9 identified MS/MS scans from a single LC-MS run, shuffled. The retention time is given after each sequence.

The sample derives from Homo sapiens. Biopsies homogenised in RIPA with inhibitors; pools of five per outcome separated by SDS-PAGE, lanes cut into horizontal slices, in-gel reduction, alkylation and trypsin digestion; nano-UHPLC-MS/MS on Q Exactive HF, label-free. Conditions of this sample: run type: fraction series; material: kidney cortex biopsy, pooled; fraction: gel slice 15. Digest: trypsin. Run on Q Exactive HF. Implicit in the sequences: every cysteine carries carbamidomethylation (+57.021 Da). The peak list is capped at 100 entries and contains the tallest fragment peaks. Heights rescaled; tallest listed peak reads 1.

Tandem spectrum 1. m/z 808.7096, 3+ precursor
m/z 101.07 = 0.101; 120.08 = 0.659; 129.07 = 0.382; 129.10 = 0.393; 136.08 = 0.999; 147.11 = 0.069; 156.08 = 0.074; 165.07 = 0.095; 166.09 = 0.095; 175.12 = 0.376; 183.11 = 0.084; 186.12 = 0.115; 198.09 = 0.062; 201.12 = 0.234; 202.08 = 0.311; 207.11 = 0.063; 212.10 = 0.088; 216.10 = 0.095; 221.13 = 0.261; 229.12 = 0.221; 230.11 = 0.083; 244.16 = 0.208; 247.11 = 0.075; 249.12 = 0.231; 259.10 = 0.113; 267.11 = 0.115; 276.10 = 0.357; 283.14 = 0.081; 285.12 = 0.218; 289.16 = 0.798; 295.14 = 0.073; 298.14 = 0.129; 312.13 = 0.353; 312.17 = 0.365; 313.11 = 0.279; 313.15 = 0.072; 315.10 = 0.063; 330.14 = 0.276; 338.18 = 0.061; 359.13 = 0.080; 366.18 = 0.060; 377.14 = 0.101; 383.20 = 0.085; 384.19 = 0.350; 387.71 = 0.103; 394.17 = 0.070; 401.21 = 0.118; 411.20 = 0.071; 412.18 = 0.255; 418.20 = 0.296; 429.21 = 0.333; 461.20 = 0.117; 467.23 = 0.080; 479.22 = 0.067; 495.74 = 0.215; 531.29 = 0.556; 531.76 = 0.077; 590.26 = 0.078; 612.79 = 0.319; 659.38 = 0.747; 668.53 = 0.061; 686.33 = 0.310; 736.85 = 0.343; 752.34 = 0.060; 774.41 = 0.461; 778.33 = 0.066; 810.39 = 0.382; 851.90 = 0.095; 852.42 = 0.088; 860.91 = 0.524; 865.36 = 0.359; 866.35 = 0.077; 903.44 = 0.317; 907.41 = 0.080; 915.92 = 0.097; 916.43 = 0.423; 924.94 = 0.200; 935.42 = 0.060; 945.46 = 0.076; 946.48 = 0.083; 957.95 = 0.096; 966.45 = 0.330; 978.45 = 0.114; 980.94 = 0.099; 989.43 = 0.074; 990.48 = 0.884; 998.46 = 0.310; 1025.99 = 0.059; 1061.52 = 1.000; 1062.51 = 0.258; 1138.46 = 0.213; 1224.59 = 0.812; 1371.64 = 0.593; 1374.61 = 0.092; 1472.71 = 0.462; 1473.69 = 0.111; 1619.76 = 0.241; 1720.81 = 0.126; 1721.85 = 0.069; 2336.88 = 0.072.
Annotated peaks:
175.12  y1+ +R
289.16  y2+ +N
418.20  y3+ +E
531.29  y4+ +L
659.38  y5+ +K
774.41  y6+ +D
387.71  y6++
903.44  y7+ +E
990.48  y8+ +S
495.74  y8++
1061.52  y9+ +A
1224.59  y10+ +Y
612.79  y10++
1371.64  y11+ +F
686.33  y11++
1472.71  y12+ +T
736.85  y12++
1619.76  y13+ +F
810.39  y13++
1720.81  y14+ +T
860.91  y14++
924.94  y15++ +Q
998.46  y16++ +M(ox)
129.07  b2+ +AG
216.10  b3+ +S
330.14  b4+ +N
429.21  b5+ +V
851.90  y14-H2O++
915.92  y15-H2O++
916.43  y15-NH3++
198.09  b3-H2O+
312.13  b4-H2O+
313.11  b4-NH3+
411.20  b5-H2O+
412.18  b5-NH3+
101.07  a2+
401.21  a5+
202.08  internal SN
212.10  internal QT-H2O
221.13  internal TF-CO
230.11  internal QT
247.11  internal VM(ox)
249.12  internal TF
259.10  internal GSN
276.10  internal M(ox)Q
120.08  imm. F
136.08  imm. Y
Suggested sequence: AGSNVM(ox)QTFTFYASEDKLENR
Chance of being right: 99%
RT: 49.8 min

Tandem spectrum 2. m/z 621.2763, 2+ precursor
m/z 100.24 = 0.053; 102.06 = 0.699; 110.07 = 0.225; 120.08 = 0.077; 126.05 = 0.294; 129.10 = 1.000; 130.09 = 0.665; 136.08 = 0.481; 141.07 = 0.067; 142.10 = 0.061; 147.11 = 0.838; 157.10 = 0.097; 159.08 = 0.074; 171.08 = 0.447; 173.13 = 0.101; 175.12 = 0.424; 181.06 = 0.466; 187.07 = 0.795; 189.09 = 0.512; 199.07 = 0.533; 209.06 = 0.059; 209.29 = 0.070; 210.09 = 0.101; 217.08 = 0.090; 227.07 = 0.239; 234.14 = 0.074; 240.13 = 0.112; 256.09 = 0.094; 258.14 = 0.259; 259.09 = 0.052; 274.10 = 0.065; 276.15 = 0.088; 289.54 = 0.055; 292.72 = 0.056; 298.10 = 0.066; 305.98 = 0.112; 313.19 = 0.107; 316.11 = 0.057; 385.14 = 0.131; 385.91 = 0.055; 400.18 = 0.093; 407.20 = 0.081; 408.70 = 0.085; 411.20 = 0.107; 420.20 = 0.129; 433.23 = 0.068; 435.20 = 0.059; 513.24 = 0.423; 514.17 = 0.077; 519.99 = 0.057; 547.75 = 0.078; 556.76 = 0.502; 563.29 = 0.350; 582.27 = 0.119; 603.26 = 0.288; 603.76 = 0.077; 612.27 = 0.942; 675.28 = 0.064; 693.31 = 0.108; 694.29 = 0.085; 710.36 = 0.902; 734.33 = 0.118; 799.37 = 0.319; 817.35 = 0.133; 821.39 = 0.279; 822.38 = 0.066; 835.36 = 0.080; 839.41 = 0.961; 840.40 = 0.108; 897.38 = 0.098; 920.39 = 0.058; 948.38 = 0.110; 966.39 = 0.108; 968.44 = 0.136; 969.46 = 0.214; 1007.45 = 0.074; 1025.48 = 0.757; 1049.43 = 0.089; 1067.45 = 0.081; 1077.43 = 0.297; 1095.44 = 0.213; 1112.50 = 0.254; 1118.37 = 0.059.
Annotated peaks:
147.11  y1+ +K
276.15  y2+ +E
407.20  y3+ +M
563.29  y4+ +R
710.36  y5+ +F
839.41  y6+ +E
420.20  y6++
968.44  y7+ +E
1025.48  y8+ +G
513.24  y8++
1112.50  y9+ +S
556.76  y9++
217.08  b2+ +ES
274.10  b3+ +G
835.36  b7+
966.39  b8+ +M
1095.44  b9+ +E
129.10  y1-H2O+
130.09  y1-NH3+
258.14  y2-H2O+
821.39  y6-H2O+
822.38  y6-NH3+
411.20  y6-H2O++
1007.45  y8-H2O+
547.75  y9-H2O++
199.07  b2-H2O+
256.09  b3-H2O+
385.14  b4-H2O+
514.17  b5-H2O+
817.35  b7-H2O+
948.38  b8-H2O+
1077.43  b9-H2O+
102.06  a1+
189.09  a2+
612.27  precursor-H2O++
159.08  internal GE-CO
187.07  internal GE
259.09  internal EE
316.11  internal GEE
120.08  imm. F
Suggested sequence: ESGEEFRMEK
Chance of being right: 99%
RT: 28.3 min

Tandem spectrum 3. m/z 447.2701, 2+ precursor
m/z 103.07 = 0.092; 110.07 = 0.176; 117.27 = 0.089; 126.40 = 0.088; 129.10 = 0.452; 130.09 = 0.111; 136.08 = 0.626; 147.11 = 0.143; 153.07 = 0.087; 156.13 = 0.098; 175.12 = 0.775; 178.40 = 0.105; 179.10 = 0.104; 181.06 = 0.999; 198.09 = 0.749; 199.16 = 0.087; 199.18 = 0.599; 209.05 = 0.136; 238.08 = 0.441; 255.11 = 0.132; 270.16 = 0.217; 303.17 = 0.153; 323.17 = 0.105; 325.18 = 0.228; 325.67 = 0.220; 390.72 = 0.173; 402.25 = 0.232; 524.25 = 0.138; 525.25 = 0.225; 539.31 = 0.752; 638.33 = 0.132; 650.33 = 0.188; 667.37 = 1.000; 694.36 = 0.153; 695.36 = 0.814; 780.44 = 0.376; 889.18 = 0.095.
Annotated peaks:
175.12  y1+ +R
303.17  y2+ +Q
402.25  y3+ +V
539.31  y4+ +H
270.16  y4++
667.37  y5+ +Q
780.44  y6+ +L
390.72  y6++
650.33  y5-NH3+
325.67  y5-NH3++
199.18  a2+
110.07  imm. H
Suggested sequence: ILQHVQR
Chance of being right: 99%
RT: 22.6 min

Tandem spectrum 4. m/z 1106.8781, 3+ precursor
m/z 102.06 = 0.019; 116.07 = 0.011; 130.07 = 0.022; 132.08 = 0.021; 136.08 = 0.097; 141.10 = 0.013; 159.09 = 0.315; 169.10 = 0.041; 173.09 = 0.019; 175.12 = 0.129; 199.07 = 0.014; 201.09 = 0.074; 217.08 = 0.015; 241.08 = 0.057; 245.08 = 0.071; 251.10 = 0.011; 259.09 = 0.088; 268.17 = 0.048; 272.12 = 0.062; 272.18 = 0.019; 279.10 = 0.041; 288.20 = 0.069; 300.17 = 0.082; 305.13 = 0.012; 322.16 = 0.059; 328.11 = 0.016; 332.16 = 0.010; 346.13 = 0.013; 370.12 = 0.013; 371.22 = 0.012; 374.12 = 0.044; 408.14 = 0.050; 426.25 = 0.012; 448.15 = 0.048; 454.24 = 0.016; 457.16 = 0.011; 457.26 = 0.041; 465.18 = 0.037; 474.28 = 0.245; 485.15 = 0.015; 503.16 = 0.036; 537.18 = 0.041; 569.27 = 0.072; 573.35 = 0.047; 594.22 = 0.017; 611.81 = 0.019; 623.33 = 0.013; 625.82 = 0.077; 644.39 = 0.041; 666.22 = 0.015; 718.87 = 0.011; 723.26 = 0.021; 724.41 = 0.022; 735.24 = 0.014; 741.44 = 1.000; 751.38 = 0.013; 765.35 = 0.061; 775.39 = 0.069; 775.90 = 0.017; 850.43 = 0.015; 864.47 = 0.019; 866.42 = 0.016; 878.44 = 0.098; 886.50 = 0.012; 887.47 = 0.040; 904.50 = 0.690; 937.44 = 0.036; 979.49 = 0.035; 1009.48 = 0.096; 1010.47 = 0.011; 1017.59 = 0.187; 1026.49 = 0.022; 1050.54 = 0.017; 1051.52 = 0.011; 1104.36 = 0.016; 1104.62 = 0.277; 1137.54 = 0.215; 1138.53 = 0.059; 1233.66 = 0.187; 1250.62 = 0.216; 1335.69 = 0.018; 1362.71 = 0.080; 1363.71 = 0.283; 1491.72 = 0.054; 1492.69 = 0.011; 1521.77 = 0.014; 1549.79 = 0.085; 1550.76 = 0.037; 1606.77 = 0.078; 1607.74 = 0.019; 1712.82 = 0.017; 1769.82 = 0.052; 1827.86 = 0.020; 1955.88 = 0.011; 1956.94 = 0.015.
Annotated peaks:
175.12  y1+ +R
288.20  y2+ +L
474.28  y3+ +W
573.35  y4+ +V
644.39  y5+ +A
741.44  y6+ +P
371.22  y6++
904.50  y7+ +Y
1017.59  y8+ +L
1104.62  y9+ +S
1233.66  y10+ +E
1362.71  y11+ +E
1606.77  y13+ +DE
1769.82  y14+ +Y
201.09  b2+ +AE
272.12  b3+ +A
765.35  b8+
878.44  b9+ +L
1009.48  b10+ +M
1137.54  b11+ +Q
569.27  b11++
1250.62  b12+ +I
625.82  b12++
1363.71  b13+ +L
1549.79  b14+ +W
775.39  b14++
1827.86  b16+ +YD
1956.94  b17+ +E
457.26  y3-NH3+
724.41  y6-NH3+
887.47  y7-NH3+
1026.49  y16-NH3++
1550.76  y26-H2O++
173.09  a2+
141.10  internal PA-CO
169.10  internal PA
199.07  internal ES-H2O
217.08  internal ES
241.08  internal EE-H2O
245.08  internal DE
251.10  internal YD-CO
259.09  internal EE
268.17  internal PAV
272.18  internal LW-CO
279.10  internal YD
300.17  internal LW
332.16  internal YPA
374.12  internal DEE
408.14  internal YDE
454.24  internal PAVW
465.18  internal WYD
503.16  internal DEEE
537.18  internal YDEE
594.22  internal WYDE
102.06  imm. E
136.08  imm. Y
159.09  imm. W
Suggested sequence: AEALDGAHLMQILWYDEEESLYPAVWLR
Chance of being right: 99%
RT: 78.9 min

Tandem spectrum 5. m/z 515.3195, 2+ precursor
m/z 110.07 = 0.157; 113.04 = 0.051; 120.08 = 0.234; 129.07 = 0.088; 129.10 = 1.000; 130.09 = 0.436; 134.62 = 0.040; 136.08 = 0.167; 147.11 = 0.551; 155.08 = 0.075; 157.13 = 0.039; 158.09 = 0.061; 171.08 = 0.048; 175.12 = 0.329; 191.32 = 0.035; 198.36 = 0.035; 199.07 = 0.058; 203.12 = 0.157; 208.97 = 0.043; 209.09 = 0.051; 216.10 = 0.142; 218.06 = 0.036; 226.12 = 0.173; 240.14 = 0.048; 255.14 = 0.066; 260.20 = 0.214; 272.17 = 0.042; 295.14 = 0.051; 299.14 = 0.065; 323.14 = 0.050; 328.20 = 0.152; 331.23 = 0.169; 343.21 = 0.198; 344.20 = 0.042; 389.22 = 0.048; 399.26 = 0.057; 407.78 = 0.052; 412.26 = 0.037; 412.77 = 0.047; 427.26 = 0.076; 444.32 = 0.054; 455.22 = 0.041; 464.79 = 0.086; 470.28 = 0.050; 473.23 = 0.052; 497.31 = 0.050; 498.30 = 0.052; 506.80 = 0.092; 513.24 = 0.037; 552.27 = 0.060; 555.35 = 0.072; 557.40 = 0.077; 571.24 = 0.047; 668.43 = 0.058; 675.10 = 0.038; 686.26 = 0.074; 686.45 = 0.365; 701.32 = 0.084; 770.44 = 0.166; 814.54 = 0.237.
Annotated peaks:
147.11  y1+ +K
260.20  y2+ +I
331.23  y3+ +A
444.32  y4+ +I
557.40  y5+ +I
686.45  y6+ +E
814.54  y7+ +K
407.78  y7++
464.79  y8++ +N
216.10  b2+ +TN
473.23  b4+ +KE
770.44  b7+ +IIA
129.10  y1-H2O+
130.09  y1-NH3+
668.43  y6-H2O+
399.26  y7-NH3++
199.07  b2-NH3+
455.22  b4-H2O+
506.80  precursor-NH3++
427.26  internal EIIA
Suggested sequence: TNKEIIAIK
Chance of being right: 99%
RT: 30.3 min

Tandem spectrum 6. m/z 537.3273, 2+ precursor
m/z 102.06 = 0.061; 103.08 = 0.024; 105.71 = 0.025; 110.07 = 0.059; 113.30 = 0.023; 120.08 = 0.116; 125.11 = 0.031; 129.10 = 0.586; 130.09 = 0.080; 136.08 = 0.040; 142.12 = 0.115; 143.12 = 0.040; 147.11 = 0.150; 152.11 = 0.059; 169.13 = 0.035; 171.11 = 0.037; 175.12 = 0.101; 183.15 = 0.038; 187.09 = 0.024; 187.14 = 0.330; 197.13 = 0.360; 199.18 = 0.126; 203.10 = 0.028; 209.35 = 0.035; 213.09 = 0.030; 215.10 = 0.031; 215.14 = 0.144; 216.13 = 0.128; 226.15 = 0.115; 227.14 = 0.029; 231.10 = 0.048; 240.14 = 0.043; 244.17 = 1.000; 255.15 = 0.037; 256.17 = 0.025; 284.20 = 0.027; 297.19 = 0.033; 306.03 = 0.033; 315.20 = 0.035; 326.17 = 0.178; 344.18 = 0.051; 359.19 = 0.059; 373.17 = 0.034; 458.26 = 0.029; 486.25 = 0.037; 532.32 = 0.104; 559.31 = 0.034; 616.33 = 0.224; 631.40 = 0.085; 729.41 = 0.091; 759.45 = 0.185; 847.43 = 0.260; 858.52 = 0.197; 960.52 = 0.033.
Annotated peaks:
175.12  y1+ +R
532.32  y4+ +FLP
631.40  y5+ +V
759.45  y6+ +Q
858.52  y7+ +V
216.13  b2+ +SK
315.20  b3+ +V
255.15  y2-NH3+
297.19  b3-H2O+
120.08  imm. F
Suggested sequence: SKVQVFLPR
Chance of being right: 99%
Apparently also in the isolation window: LTELGTVDPK/2 at m/z 536.80, with y1+ 147.11, b2+ 215.14, y2+ 244.17, b3+ 344.18, y3+ 359.19, y4+ 458.26, y5+ 559.31, y6+ 616.33
RT: 37.0 min

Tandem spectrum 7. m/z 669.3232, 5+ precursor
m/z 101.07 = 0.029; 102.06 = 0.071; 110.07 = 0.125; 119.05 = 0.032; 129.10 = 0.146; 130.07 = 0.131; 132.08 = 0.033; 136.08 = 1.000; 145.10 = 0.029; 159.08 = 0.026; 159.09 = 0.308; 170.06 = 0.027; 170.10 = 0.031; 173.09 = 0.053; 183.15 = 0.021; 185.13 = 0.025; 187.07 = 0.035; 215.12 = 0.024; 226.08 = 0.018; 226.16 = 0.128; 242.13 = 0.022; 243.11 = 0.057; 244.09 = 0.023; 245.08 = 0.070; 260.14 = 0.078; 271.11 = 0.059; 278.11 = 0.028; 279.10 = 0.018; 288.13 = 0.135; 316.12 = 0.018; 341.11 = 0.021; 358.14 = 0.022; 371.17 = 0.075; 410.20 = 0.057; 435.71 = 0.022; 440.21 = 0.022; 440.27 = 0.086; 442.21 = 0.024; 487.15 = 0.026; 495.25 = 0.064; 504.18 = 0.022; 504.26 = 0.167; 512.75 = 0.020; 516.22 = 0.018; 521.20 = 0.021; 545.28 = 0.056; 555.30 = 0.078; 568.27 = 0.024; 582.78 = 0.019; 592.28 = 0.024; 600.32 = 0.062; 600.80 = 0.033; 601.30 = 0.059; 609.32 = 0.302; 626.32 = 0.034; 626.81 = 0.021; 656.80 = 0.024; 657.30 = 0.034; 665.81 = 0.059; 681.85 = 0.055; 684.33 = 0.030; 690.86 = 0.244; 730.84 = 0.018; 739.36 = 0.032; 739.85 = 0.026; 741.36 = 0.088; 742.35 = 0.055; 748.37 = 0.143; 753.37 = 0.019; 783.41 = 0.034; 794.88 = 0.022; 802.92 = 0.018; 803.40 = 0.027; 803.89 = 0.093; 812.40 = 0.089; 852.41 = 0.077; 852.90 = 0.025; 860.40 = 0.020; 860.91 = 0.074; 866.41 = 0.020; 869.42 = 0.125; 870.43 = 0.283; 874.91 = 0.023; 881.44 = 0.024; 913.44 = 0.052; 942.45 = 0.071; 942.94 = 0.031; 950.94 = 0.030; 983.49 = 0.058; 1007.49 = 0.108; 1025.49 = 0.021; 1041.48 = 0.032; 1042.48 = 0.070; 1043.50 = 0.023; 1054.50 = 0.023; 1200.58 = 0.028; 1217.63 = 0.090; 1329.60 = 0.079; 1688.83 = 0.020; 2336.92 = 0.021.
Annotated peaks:
440.27  y3+ +RHK
555.30  y4+ +D
684.33  y5+ +E
783.41  y6+ +V
870.43  y7+ +S
1007.49  y8+ +H
504.26  y8++
1217.63  y10+ +PI
609.32  y10++
690.86  y11++ +Y
748.37  y12++ +D
812.40  y13++ +Q
869.42  y14++ +N
950.94  y15++ +Y
288.13  b2+ +WT
1200.58  b11+
600.80  b11++
1329.60  b12+ +E
803.40  b14++ +LY
860.40  b15++ +N
129.10  y1-H2O+
495.25  y8-H2O++
600.32  y10-H2O++
681.85  y11-H2O++
739.36  y12-H2O++
739.85  y12-NH3++
803.89  y13-NH3++
860.91  y14-NH3++
942.45  y15-NH3++
371.17  b3-H2O+
442.21  b4-H2O+
592.28  b11-NH3++
656.80  b12-NH3++
794.88  b14-NH3++
260.14  a2+
145.10  internal TA-CO
173.09  internal TA
187.07  internal AD
226.16  internal PK
243.11  internal NQ
244.09  internal QD
245.08  internal DE
278.11  internal YN
279.10  internal DY
316.12  internal ADE
358.14  internal NQD
521.20  internal YNQD
101.07  imm. Q
102.06  imm. E
110.07  imm. H
136.08  imm. Y
159.09  imm. W
657.30  b12-NH3++ 13C
Suggested sequence: WTTAPKPTMADELYNQDYPIHSVEDRHK
Chance of being right: 99%
RT: 45.1 min

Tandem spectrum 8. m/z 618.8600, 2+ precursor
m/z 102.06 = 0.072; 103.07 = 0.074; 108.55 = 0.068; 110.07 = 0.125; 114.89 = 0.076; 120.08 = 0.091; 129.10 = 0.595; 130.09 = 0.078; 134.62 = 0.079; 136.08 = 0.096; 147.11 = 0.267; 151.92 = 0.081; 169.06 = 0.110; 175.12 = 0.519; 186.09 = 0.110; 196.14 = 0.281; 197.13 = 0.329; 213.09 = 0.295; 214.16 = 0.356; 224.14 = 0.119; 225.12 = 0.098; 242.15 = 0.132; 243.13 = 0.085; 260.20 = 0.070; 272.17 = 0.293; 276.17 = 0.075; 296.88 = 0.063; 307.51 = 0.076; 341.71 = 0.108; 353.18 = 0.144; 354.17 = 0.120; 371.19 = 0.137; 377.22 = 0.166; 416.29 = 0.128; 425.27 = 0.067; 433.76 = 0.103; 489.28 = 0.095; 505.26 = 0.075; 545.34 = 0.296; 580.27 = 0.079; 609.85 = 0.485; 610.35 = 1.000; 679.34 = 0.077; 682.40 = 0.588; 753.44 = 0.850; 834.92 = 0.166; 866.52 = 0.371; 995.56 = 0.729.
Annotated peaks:
175.12  y1+ +R
416.29  y3+ +KL
545.34  y4+ +E
682.40  y5+ +H
341.71  y5++
753.44  y6+ +A
377.22  y6++
866.52  y7+ +I
433.76  y7++
995.56  y8+ +E
242.15  b2+ +QL
371.19  b3+ +E
489.28  y8-H2O++
224.14  b2-H2O+
225.12  b2-NH3+
353.18  b3-H2O+
354.17  b3-NH3+
214.16  a2+
609.85  precursor-H2O++
610.35  precursor-NH3++
243.13  internal LE
102.06  imm. E
110.07  imm. H
Suggested sequence: QLEIAHEKLR
Chance of being right: 99%
RT: 29.6 min

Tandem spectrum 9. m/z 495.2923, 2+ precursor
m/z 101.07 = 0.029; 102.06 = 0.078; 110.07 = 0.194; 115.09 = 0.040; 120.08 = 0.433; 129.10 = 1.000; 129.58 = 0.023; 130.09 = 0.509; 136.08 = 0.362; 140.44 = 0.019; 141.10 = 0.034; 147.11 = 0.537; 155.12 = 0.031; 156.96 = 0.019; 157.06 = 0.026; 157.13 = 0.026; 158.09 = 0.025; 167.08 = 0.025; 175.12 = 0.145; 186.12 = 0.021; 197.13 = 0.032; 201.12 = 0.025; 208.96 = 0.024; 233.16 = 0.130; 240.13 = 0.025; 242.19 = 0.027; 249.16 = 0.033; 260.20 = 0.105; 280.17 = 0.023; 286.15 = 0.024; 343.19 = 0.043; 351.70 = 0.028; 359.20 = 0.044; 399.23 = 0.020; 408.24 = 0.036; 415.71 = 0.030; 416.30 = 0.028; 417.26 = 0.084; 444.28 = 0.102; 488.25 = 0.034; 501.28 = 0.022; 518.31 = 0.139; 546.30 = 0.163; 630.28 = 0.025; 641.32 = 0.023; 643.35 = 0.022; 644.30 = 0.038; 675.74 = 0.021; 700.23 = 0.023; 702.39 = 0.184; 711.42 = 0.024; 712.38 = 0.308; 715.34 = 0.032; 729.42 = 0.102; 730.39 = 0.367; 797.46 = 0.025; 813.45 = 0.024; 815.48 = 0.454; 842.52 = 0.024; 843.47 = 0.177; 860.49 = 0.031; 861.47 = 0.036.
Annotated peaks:
147.11  y1+ +K
260.20  y2+ +L
444.28  y4+ +PS
729.42  y6+ +RE
417.26  b3+ +FIR
546.30  b4+ +E
643.35  b5+ +P
730.39  b6+ +S
843.47  b7+ +L
129.10  y1-H2O+
130.09  y1-NH3+
242.19  y2-H2O+
712.38  b6-H2O+
233.16  a2+
702.39  a6+
815.48  a7+
201.12  internal SL
286.15  internal RE
102.06  imm. E
120.08  imm. F
Suggested sequence: FIREPSLK
Chance of being right: 99%
RT: 31.6 min